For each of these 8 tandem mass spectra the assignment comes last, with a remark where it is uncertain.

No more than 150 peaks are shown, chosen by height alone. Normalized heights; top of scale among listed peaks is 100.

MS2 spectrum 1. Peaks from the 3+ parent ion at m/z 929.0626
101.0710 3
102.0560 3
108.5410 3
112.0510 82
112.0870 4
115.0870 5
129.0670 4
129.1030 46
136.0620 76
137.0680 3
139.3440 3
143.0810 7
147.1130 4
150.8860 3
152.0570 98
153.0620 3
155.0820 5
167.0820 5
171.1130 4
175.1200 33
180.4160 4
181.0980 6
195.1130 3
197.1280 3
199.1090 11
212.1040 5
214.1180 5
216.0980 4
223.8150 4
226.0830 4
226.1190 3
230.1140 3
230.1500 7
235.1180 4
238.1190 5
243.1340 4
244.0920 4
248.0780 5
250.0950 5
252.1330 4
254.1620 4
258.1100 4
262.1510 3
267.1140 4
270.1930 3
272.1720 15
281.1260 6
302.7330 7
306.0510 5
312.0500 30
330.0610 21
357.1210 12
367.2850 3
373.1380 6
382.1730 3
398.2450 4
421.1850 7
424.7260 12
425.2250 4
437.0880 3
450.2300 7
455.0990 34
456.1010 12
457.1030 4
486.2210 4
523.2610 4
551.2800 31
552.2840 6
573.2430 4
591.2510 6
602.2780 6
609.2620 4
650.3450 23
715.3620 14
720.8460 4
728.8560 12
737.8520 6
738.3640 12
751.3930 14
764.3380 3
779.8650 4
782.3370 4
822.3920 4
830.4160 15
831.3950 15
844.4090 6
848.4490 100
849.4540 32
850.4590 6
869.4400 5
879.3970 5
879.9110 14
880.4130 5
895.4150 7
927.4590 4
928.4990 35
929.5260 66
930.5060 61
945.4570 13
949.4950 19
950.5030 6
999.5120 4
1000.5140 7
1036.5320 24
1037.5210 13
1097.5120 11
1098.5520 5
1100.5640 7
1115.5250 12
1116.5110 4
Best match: TKDGAEIETST[+79.9663]PGGS[+79.9663]GTSTPTVTSSTR
Estimated probability: 40%
Lower-ranked matches: TKDGAEIETST[+79.9663]PGGSGT[+79.9663]STPTVTSSTR [20%]; TKDGAEIETS[+79.9663]TPGGS[+79.9663]GTSTPTVTSSTR [20%]; TKDGAEIETS[+79.9663]TPGGSGT[+79.9663]STPTVTSSTR [10%]; another sequence or form [10%]
Localization is not certain.
Matched peaks, assuming the first:
y(1) +R	175.1200
y(4) +SST	450.2300
y(5) +T	551.2800
y(6) +V	650.3450
y(7) +T	751.3930
y(8) +P	848.4490
y(8)(2+)	424.7260
y(9) +T	949.4950
y(10) +S	1036.5320
b(2) +TK	230.1500
b(6)	602.2780
b(7) +I	715.3620
b(8) +E	844.4090
b(9) +T	945.4570
y(16)-98(2+)	737.8520
b(11)-98	1115.5250
internal PGG	212.1040
internal DGA	244.0920
internal GAE	258.1100
internal DGAE	373.1380
imm(E)	102.0560
imm(R-17)	112.0870
y(8)(2+)+i	425.2250
y(5)+i	552.2840
y(8)+i	849.4540
y(8)+2i	850.4590
y(9)+i	950.5030

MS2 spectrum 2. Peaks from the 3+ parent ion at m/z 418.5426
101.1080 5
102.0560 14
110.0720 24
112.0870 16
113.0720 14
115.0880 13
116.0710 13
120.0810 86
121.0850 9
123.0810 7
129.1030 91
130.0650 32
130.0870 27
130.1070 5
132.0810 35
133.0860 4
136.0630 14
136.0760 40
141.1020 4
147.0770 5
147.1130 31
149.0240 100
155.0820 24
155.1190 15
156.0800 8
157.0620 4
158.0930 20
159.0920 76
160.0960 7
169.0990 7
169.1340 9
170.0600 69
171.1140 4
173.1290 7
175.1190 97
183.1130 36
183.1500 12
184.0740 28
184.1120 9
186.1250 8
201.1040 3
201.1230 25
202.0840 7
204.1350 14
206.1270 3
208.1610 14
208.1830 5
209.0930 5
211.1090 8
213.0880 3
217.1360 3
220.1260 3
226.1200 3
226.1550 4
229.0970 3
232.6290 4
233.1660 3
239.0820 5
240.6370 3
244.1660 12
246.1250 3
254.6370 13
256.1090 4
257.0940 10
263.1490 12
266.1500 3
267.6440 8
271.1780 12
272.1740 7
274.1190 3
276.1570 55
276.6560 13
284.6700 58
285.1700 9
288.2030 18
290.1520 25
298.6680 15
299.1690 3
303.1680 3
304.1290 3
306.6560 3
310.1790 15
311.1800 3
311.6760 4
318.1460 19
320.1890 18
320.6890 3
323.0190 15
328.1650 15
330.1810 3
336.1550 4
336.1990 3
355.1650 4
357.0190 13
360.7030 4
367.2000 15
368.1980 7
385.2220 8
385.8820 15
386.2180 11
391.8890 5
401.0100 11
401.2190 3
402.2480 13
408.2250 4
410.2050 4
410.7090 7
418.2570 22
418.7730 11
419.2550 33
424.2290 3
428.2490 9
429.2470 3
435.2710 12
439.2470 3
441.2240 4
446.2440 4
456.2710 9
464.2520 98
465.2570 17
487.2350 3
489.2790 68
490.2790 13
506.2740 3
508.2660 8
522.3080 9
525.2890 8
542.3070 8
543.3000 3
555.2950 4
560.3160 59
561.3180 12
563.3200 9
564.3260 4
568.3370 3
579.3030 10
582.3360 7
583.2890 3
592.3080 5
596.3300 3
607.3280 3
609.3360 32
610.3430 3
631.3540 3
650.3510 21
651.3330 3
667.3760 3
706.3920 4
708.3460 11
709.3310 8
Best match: KRGNS[+79.9663]AASNLR
Estimated probability: 99%
Cleavages seen: 7 of 10; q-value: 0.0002
Matched peaks:
y(1) +R	175.1190
y(2) +L	288.2030
y(3) +N	402.2480
y(4) +S	489.2790
y(5) +A	560.3160
y(6) +A	631.3540
b(4)	456.2710
y(1)-17	158.0930
y(2)-17	271.1780
y(3)-17	385.2220
y(5)-18	542.3070
b(4)-17	439.2470
b(4)-17(2+)	220.1260
b(5)-98	525.2890
b(5)-98(2+)	263.1490
b(6)-98	596.3300
b(6)-98(2+)	298.6680
a(1)	101.1080
parent-98(3+)	385.8820
imm(R-17)	112.0870
b(6)-98(2+)+i	299.1690
parent-98(3+)+i	386.2180
y(4)+i	490.2790
y(5)+i	561.3180

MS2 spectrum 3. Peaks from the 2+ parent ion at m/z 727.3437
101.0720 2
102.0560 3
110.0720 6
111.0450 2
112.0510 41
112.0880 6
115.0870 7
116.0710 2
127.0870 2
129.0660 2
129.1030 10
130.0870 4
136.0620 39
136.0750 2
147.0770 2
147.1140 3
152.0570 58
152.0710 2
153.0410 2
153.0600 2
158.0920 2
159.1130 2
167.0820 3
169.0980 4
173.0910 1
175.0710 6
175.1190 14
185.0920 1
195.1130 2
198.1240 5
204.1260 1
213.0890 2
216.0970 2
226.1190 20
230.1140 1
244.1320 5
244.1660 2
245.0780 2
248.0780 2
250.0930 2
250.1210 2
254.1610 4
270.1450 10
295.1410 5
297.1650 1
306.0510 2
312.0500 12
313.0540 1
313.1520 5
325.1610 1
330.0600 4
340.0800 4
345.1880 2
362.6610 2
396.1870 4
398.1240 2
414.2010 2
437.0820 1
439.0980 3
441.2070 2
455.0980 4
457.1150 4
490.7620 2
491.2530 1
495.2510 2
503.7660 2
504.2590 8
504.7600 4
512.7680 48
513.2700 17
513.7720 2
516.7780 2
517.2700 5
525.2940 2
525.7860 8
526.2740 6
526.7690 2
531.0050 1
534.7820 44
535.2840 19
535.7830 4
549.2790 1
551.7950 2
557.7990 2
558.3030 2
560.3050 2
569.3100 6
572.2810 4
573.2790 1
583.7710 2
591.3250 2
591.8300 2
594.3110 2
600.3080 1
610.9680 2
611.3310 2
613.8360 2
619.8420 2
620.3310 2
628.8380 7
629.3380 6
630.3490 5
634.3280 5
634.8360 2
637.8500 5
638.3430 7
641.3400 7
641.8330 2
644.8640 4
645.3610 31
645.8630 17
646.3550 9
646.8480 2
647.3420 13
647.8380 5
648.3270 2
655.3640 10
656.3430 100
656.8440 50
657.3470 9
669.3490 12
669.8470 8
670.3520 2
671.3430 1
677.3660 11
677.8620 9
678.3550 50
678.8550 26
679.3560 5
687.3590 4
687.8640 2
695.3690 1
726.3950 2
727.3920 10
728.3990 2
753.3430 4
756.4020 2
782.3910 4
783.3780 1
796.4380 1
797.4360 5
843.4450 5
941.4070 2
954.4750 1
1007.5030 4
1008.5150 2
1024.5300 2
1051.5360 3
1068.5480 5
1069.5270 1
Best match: SSLPQSTPGRTS[+79.9663]R
Estimated probability: 45%
Lower-ranked matches: SSLPQSTPGRT[+79.9663]SR [35%]; SSLPQST[+79.9663]PGRTSR [10%]
Localization is not certain.
Matched peaks, assuming the first:
y(1) +R	175.1190
y(6)	753.3430
y(8) +ST	941.4070
y(10)(2+) +PQ	583.7710
b(2) +SS	175.0710
b(6)	600.3080
y(1)-17	158.0920
y(3)-98	345.1880
y(6)-98	655.3640
y(7)-98	756.4020
y(8)-98	843.4450
y(10)-98	1068.5480
y(10)-98(2+)	534.7820
y(11)-98(2+)	591.3250
b(3)-18	270.1450
b(5)-18	495.2510
a(2)	147.0770
parent-98(2+)	678.3550
imm(Q)	101.0720
imm(R-17)	112.0880
y(10)-98(2+)+i	535.2840
y(10)-98(2+)+2i	535.7830
y(11)-98(2+)+i	591.8300
parent-98(2+)+i	678.8550
parent-98(2+)+2i	679.3560

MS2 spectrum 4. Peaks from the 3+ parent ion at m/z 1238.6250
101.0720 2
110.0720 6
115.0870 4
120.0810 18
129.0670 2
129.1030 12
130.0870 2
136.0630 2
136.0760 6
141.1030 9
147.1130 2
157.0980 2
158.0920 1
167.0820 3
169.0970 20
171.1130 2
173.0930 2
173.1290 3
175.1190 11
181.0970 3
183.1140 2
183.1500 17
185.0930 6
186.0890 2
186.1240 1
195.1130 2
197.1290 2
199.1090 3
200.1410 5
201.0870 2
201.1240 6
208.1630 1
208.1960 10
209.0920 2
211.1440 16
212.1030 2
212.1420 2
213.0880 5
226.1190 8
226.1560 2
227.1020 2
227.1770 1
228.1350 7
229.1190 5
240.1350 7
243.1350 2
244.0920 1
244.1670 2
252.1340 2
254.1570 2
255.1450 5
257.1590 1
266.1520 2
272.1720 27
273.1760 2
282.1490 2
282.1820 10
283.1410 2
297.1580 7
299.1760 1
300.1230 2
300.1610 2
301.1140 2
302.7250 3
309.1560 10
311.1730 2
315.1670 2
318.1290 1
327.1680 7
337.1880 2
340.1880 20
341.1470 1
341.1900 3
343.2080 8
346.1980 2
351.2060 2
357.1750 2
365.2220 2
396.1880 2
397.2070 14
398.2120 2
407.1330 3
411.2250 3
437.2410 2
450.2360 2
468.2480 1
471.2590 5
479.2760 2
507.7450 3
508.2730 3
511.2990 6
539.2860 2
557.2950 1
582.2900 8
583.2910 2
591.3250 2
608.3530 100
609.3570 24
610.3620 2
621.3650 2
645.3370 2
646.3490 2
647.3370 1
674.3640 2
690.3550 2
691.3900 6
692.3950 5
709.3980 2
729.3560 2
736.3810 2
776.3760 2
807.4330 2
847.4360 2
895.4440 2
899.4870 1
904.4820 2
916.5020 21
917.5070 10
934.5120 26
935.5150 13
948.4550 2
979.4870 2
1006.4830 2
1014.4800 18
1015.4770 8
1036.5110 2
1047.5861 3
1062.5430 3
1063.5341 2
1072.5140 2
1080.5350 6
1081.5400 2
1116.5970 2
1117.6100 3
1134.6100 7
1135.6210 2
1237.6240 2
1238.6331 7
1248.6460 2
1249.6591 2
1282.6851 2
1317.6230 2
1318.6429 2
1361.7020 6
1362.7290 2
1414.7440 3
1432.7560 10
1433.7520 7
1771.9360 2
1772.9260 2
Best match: NLSLGQQHTTPALAPLEPALDGQFSLPQT[+79.9663]PPAAPR
Estimated probability: 95%
Cleavages seen: 14 of 34
Matched peaks:
y(1) +R	175.1190
y(2) +P	272.1720
y(3) +A	343.2080
y(5) +PA	511.2990
y(6) +P	608.3530
y(9) +PQT[+79.9663]	1014.4800
y(9)(2+)	507.7450
b(2) +NL	228.1350
b(3) +S	315.1670
b(9)	979.4870
b(10) +T	1080.5350
b(12) +PA	1248.6460
b(13) +L	1361.7020
b(14) +A	1432.7560
b(17) +PLE	1771.9360
y(1)-17	158.0920
y(2)-17	255.1450
y(6)-17	591.3250
y(7)-98	691.3900
y(7)-98(2+)	346.1980
y(9)-98	916.5020
b(3)-18	297.1580
b(4)-17	411.2250
b(5)-17	468.2480
b(10)-18	1062.5430
b(14)-18	1414.7440
a(2)	200.1410
parent(3+)	1238.6331
internal PA-28	141.1030
internal PA	169.0970
internal LG	171.1130
internal LS-28	173.1290
internal TP-18	181.0970
internal LS-18	183.1140
internal PL-28	183.1500
internal GQ	186.0890
internal PP	195.1130
internal TP	199.1090
internal LS	201.1240
internal EP-18	209.0920
internal PL	211.1440
internal PQ	226.1190
internal EP	227.1020
internal LD	229.1190
internal PAA	240.1350
internal LE	243.1350
internal PPA	266.1520
internal PAL	282.1820
internal DGQ	301.1140
internal PPAA	337.1880
internal PLE	340.1880
internal ALDG	357.1750
internal PALD	397.2070
internal PQT[+79.9663]	407.1330
internal PLEP	437.2410
internal PALDGQ	582.2900
internal PLEPAL	621.3650
imm(Q)	101.0720
imm(H)	110.0720
imm(F)	120.0810
y(2)+i	273.1760
internal PLE+i	341.1900
internal PALD+i	398.2120
internal PALDGQ+i	583.2910
y(6)+i	609.3570
y(6)+2i	610.3620
y(7)-98+i	692.3950
y(9)-98+i	917.5070
y(9)+i	1015.4770
b(10)+i	1081.5400
b(12)+i	1249.6591
b(14)+i	1433.7520
b(17)+i	1772.9260

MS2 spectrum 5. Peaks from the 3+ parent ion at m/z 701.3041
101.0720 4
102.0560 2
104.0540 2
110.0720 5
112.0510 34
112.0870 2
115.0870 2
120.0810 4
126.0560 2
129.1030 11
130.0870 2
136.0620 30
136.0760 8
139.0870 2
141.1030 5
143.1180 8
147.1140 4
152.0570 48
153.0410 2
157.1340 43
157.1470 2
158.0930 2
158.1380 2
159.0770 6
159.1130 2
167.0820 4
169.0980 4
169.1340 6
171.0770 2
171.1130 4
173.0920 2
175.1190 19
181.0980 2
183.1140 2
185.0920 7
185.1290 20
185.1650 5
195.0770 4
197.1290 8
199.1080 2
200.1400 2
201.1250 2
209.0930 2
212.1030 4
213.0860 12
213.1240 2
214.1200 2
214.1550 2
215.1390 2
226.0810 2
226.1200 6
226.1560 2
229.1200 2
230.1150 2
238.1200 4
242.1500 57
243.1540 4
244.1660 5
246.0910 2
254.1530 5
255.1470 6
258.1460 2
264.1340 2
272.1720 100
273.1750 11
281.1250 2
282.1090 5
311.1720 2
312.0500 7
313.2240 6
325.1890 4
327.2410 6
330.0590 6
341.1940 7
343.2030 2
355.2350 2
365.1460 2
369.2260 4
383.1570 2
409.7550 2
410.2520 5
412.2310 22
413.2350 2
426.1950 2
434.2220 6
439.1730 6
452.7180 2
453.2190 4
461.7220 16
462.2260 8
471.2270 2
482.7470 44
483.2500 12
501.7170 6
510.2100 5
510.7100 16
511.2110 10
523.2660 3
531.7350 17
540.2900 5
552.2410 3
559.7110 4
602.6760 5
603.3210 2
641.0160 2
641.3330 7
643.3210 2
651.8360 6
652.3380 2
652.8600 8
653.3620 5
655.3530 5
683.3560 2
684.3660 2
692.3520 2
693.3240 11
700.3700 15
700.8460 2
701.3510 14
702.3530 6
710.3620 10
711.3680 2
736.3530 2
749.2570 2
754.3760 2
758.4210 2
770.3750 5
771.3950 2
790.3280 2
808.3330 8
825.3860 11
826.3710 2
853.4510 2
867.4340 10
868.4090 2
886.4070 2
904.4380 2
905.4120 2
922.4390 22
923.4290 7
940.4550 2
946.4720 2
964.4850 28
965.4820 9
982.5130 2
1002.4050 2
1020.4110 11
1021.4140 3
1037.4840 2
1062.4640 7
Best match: AIGLTGNGSVNPDS[+79.9663]TQAS[+79.9663]PR
Estimated probability: 95%
Cleavages seen: 9 of 19; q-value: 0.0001
Matched peaks:
y(1) +R	175.1190
y(2) +P	272.1720
y(3) +S[+79.9663]	439.1730
y(4) +A	510.2100
b(2) +AI	185.1290
b(3) +G	242.1500
b(4) +L	355.2350
b(8)	684.3660
b(9) +S	771.3950
y(1)-17	158.0930
y(2)-17	255.1470
y(3)-98	341.1940
y(4)-98	412.2310
y(5)-98	540.2900
y(6)-98	641.3330
y(7)-98	808.3330
y(9)-98	1020.4110
y(9)-98(2+)	510.7100
b(9)-17	754.3760
b(10)-17	853.4510
a(2)	157.1340
a(3)	214.1550
a(4)	327.2410
internal VNP	311.1720
imm(Q)	101.0720
imm(R-17)	112.0870
a(2)+i	158.1380
b(3)+i	243.1540
y(2)+i	273.1750
y(4)-98+i	413.2350
y(9)-98(2+)+i	511.2110
y(9)-98+i	1021.4140

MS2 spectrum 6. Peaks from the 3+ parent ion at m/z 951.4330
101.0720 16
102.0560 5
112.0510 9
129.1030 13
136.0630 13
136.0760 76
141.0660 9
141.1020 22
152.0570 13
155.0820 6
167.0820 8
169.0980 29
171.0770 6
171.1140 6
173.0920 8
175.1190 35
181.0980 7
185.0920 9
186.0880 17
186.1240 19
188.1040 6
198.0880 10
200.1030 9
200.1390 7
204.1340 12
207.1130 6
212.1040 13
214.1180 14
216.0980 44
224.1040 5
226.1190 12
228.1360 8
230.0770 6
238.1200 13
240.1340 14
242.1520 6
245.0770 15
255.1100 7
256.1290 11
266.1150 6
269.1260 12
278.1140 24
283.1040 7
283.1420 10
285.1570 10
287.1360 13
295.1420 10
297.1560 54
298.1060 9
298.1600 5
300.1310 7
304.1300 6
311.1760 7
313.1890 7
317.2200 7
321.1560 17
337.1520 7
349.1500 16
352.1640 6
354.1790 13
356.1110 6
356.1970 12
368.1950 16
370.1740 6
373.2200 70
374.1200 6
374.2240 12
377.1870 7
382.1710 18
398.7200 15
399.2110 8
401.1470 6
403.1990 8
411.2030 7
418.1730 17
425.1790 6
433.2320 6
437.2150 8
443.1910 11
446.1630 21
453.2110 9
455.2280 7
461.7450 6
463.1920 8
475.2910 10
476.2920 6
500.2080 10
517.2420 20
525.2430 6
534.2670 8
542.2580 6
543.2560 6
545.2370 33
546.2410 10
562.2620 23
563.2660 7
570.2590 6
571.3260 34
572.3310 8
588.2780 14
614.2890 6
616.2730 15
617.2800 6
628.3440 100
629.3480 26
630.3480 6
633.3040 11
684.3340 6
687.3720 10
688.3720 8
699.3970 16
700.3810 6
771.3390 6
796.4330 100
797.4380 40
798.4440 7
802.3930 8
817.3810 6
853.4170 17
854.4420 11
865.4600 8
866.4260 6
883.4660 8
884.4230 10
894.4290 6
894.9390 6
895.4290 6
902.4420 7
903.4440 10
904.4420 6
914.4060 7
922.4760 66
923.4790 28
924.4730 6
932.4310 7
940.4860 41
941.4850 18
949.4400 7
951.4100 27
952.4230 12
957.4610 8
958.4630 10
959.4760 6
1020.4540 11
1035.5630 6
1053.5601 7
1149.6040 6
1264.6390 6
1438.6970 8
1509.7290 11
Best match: GGAYNVATTNPAQASS[+79.9663]DNLGSPAGPTPTR
Estimated probability: 40%
Lower-ranked matches: GGAYNVATTNPAQAS[+79.9663]SDNLGSPAGPTPTR [35%]; GGAYNVATTNPAQASSDNLGS[+79.9663]PAGPTPTR [20%]
Localization is not certain.
Matched peaks, assuming the first:
y(1) +R	175.1190
y(3) +PT	373.2200
y(5) +PT	571.3260
y(6) +G	628.3440
y(8) +PA	796.4330
y(8)(2+)	398.7200
y(9) +S	883.4660
y(10) +G	940.4860
y(11) +L	1053.5601
y(28)(3+)	932.4310
b(3) +GGA	186.0880
b(4) +Y	349.1500
b(5) +N	463.1920
b(6) +V	562.2620
b(7) +A	633.3040
b(10) +TTN	949.4400
y(3)-17	356.1970
y(9)-18	865.4600
y(9)-18(2+)	433.2320
y(10)-18	922.4760
y(10)-18(2+)	461.7450
y(11)-18	1035.5630
y(12)-18	1149.6040
y(13)-18	1264.6390
y(15)-98	1438.6970
y(16)-98	1509.7290
y(19)-98(2+)	903.4440
b(5)-17	446.1630
b(6)-17	545.2370
b(7)-17	616.2730
b(9)-18	817.3810
a(4)	321.1560
a(6)	534.2670
internal PA-28	141.1020
internal GP	155.0820
internal SP-18	167.0820
internal PA	169.0980
internal VA	171.1140
internal AT	173.0920
internal SP	185.0920
internal NV-28	186.1240
internal TN-28	188.1040
internal TN-18	198.0880
internal AQ	200.1030
internal NL-28	200.1390
internal NP	212.1040
internal NV	214.1180
internal TN	216.0980
internal PAG	226.1190
internal NL	228.1360
internal DN	230.0770
internal SPA-18	238.1200
internal SPA	256.1290
internal QAS-18	269.1260
internal YN	278.1140
internal NPA	283.1420
internal NVA	285.1570
internal QAS	287.1360
internal PAQ	297.1560
internal PAQA	368.1950
internal PAQAS	455.2280
imm(Q)	101.0720
imm(Y)	136.0760
internal PAQ+i	298.1600
y(3)+i	374.2240
b(6)-17+i	546.2410
b(6)+i	563.2660
y(5)+i	572.3310
b(7)-17+i	617.2800
y(6)+i	629.3480
y(6)+2i	630.3480
y(8)+i	797.4380
y(8)+2i	798.4440
y(10)-18+i	923.4790
y(10)+i	941.4850

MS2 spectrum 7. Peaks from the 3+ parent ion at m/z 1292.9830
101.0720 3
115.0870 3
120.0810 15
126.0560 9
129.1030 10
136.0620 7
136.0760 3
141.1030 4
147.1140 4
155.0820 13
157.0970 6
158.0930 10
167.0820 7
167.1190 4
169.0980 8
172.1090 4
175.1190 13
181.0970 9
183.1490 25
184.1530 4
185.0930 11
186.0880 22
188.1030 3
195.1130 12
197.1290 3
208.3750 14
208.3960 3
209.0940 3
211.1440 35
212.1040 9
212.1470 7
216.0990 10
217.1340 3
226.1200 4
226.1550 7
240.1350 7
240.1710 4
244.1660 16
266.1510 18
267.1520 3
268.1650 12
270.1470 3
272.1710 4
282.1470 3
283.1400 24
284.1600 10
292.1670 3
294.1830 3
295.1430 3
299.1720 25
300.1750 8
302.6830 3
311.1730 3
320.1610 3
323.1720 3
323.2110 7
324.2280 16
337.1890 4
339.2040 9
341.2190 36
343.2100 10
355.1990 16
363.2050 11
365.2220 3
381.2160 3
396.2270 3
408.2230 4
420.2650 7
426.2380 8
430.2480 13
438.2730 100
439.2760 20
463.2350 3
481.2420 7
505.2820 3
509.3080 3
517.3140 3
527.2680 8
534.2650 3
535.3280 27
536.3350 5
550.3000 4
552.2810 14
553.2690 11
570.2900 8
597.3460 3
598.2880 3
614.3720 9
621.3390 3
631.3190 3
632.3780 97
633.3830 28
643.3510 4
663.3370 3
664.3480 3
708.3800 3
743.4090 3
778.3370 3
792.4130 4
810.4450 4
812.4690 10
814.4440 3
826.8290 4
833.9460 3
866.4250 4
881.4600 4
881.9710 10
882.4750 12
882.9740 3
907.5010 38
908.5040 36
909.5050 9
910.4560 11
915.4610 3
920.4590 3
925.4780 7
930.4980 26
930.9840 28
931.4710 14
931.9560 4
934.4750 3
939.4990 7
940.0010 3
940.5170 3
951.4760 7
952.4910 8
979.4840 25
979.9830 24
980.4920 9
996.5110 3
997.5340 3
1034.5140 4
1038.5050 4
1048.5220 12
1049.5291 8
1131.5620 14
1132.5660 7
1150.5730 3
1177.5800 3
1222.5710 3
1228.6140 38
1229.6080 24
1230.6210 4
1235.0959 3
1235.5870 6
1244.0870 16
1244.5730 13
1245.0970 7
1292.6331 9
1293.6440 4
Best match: NTPSVAPLTSPFPGQPGIASPPPAGPFQQGAPT[+79.9663]PPPPPK
Estimated probability: 90%
Cleavages seen: 10 of 38; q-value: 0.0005
Matched peaks:
y(1) +K	147.1140
y(2) +P	244.1660
y(3) +P	341.2190
y(4) +P	438.2730
y(5) +P	535.3280
y(5)(2+)	268.1650
y(6) +P	632.3780
y(10)	1038.5050
y(19)(2+)	979.4840
b(2) +NT	216.0990
b(6)	570.2900
y(1)-18	129.1030
y(2)-18	226.1550
y(3)-18	323.2110
y(4)-18	420.2650
y(8)-98	812.4690
y(18)-98(2+)	881.9710
y(19)-98(2+)	930.4980
b(3)-18	295.1430
b(5)-18	481.2420
b(6)-18	552.2810
b(6)-17	553.2690
b(10)-17	951.4760
a(2)	188.1030
internal PAG	226.1200
internal PPA	266.1510
internal SPP	282.1470
internal PGQ	283.1400
internal PSV	284.1600
internal PPP	292.1670
internal PPAG	323.1720
internal PGIA	339.2040
internal PSVA	355.1990
internal PPPA	363.2050
internal QPGI	396.2270
internal PGIAS	426.2380
internal PGQPGI	550.3000
internal PLTSPF	643.3510
imm(Q)	101.0720
imm(F)	120.0810
internal PPA+i	267.1520
y(4)+i	439.2760
y(5)+i	536.3350
y(6)+i	633.3830
y(18)-98(2+)+i	882.4750
y(18)-98(2+)+2i	882.9740
y(19)(2+)+i	979.9830
y(19)(2+)+2i	980.4920

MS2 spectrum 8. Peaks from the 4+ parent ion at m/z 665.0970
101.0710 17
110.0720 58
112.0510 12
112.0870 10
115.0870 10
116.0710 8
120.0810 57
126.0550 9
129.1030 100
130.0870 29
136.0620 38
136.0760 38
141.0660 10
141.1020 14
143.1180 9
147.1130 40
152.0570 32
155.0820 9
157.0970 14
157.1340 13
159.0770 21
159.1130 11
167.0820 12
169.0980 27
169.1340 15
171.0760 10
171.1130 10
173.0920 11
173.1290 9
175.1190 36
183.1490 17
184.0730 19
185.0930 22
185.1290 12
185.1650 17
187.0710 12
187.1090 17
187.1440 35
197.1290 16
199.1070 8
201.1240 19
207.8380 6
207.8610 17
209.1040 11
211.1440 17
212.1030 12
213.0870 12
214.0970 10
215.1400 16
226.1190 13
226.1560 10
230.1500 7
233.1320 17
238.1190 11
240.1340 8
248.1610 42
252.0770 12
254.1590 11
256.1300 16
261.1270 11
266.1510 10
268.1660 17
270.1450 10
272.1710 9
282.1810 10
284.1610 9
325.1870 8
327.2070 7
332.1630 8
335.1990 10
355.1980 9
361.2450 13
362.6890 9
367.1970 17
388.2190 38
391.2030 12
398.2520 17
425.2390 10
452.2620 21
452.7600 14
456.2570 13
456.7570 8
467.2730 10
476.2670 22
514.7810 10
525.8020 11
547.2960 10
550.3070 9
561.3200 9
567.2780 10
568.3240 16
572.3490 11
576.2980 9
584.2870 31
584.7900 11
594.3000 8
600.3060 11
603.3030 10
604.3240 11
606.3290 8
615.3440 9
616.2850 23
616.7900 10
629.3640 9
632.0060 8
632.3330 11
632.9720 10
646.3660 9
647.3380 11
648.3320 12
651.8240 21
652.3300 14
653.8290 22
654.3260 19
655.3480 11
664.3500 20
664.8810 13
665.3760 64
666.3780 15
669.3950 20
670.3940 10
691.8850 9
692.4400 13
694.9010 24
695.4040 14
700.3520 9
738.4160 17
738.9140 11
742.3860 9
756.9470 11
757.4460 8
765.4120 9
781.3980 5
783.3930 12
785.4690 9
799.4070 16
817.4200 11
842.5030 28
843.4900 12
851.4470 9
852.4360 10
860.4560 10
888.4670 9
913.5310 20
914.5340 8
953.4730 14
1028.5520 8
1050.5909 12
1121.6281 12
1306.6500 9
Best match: RIQS[+79.9663]TSSGATLSPAVAHAGPVIDITK
Estimated probability: 35%
Lower-ranked matches: RIQSTSSGAT[+79.9663]LSPAVAHAGPVIDITK [25%]; RIQSTSS[+79.9663]GATLSPAVAHAGPVIDITK [15%]; RIQSTS[+79.9663]SGATLSPAVAHAGPVIDITK [15%]; another sequence or form [10%]
Localization is not certain.
Matched peaks, assuming the first:
y(1) +K	147.1130
y(2) +T	248.1610
y(3) +I	361.2450
y(4) +D	476.2670
y(8)	842.5030
y(9) +A	913.5310
y(10) +H	1050.5909
y(10)(2+)	525.8020
y(11) +A	1121.6281
y(11)(2+)	561.3200
y(14)(2+) +PAV	694.9010
y(15)(2+) +S	738.4160
b(3) +RIQ	398.2520
y(1)-18	129.1030
y(1)-17	130.0870
y(2)-18	230.1500
y(2)-17(2+)	116.0710
b(4)-98	467.2730
b(5)-98	568.3240
b(6)-98	655.3480
b(7)-98	742.3860
b(8)-98	799.4070
internal AGP	226.1190
internal SPA-18	238.1190
internal SPA	256.1300
internal PAV	268.1660
internal AGPV	325.1870
internal SPAV	355.1980
internal PVID	425.2390
internal PAVAHA	547.2960
imm(Q)	101.0710
imm(H)	110.0720
imm(R-17)	112.0870
y(14)(2+)+i	695.4040
y(15)(2+)+i	738.9140
y(9)+i	914.5340

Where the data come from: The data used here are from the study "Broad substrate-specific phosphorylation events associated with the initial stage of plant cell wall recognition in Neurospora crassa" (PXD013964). The sample derives from Neurospora crassa. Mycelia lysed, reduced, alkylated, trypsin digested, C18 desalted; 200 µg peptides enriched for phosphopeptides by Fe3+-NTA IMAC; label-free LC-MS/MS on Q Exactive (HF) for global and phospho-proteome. The enzyme used for digestion was trypsin.